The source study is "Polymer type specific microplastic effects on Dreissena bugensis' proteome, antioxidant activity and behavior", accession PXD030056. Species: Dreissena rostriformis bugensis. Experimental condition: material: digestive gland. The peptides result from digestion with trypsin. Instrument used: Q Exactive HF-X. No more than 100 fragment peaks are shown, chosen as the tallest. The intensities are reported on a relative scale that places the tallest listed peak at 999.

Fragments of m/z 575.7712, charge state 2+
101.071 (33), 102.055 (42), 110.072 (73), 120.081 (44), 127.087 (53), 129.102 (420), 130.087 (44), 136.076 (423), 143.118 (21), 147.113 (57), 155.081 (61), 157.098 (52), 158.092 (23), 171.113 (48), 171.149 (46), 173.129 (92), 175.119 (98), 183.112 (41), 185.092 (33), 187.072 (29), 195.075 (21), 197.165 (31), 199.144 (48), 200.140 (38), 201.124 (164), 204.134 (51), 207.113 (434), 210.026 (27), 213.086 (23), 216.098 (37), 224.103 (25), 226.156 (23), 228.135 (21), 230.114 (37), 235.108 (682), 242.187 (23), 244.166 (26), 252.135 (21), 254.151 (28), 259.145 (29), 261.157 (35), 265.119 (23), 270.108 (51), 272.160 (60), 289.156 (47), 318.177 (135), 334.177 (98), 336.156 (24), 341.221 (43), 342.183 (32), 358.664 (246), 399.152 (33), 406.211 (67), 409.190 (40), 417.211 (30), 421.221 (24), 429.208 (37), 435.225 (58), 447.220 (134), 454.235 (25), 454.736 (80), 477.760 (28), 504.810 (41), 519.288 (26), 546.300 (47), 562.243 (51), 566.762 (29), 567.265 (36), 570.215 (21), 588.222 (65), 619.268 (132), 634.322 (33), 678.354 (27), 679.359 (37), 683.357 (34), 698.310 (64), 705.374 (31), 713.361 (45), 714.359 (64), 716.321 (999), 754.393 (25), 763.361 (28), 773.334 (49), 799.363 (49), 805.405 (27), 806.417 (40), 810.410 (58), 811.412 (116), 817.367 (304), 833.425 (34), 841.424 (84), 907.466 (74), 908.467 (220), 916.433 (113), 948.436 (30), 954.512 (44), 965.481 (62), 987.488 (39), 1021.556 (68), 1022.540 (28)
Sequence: YAVTPGDEGGGK
Assignment confidence: almost certain
Theoretical neutral mass: 1149.5302 Da
Error: -2.1 ppm
Bond coverage: 10 of 11
Assignments:
imm(E) 102.055
int(PG-CO) 127.087
y(1)-H2O 129.102
y(1)-NH3 130.087
imm(Y) 136.076
int(AV-CO) 143.118
y(1) 147.113
int(PG) 155.081
int(AV) 171.113
int(VT-CO) 173.129
int(VT-H2O) 183.112
int(EG) 187.072
int(VT) 201.124
y(2) 204.134
a(2) 207.113
b(2) 235.108
int(AVT-H2O) 254.151
y(3) 261.157
int(PGD) 270.108
int(AVT) 272.160
y(4) 318.177
b(3) 334.177
y(8)²⁺ 358.664
int(PGDE) 399.152
y(9)²⁺ 409.190
b(4)-H2O 417.211
y(5)-H2O 429.208
b(4) 435.225
y(5) 447.220
y(6) 562.243
precursor-H2O²⁺ 566.762
precursor-NH3²⁺ 567.265
y(7) 619.268
y(8)-H2O 698.310
y(8) 716.321
y(9)-H2O 799.363
y(9) 817.367
y(10) 916.433